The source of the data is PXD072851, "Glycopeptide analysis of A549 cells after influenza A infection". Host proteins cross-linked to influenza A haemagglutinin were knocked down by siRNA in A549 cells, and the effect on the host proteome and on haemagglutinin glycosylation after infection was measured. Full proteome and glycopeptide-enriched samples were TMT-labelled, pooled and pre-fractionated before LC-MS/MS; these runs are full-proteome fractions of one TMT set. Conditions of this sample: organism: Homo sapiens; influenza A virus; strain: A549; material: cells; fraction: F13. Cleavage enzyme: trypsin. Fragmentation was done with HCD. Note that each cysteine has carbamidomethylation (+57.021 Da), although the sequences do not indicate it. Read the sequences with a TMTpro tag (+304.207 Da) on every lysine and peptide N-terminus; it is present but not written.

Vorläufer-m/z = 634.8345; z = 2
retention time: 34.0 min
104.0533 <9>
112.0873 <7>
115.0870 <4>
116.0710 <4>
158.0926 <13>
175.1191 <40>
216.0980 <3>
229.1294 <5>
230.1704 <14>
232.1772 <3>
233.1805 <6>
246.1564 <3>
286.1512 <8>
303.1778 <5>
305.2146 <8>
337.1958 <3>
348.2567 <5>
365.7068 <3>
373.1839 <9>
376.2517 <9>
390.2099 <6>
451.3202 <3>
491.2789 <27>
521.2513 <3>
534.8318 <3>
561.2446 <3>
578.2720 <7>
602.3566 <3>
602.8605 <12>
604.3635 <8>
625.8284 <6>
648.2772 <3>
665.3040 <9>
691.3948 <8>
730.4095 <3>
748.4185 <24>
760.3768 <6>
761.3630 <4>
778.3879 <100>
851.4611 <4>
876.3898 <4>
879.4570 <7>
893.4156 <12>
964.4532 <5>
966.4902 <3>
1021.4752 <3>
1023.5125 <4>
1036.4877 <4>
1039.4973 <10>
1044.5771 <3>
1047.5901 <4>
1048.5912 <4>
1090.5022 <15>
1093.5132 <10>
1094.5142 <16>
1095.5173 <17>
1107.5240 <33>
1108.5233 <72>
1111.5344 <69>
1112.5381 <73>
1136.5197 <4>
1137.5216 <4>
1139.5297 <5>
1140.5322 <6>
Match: ADLSGMSGAR
Estimated confidence: almost certain, 99%
Alternative assignments: none
PTMs: only the fixed ones; Molecular formula: C45[13C]7H90N14[15N]2O18S; Calculated mass: 1267.6515 Da; Precursor mass error: +2.3 ppm; Bonds covered: 9 of 9; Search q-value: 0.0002; Measured neutral mass: 1267.654 Da
Peak annotations:
  778.39 y8
  175.12 y1
  491.28 b2
  748.42 b5
  158.09 y1-NH3
  893.42 y9
  373.18 y4-NH3
  665.30 y7
  104.05 Imm-M
  376.25 b1
  305.21 intact tag
  286.15 y3-NH3
  691.39 b4
  604.36 b3
  879.46 b6
  578.27 y6
  112.09 Imm-R-NH3
  390.21 y4
  760.38 y8-H2O
  625.83 precursor-H2O++
  303.18 y3
  229.13 y2-NH3
  348.26 a1
  1023.51 b8
  851.46 a6
  876.39 y9-NH3
  761.36 y8-NH3
  648.28 y7-NH3
  561.24 y6-NH3
  966.49 b7
  216.10 int. SGA
  521.25 y5
  730.41 b5-H2O
  246.16 y2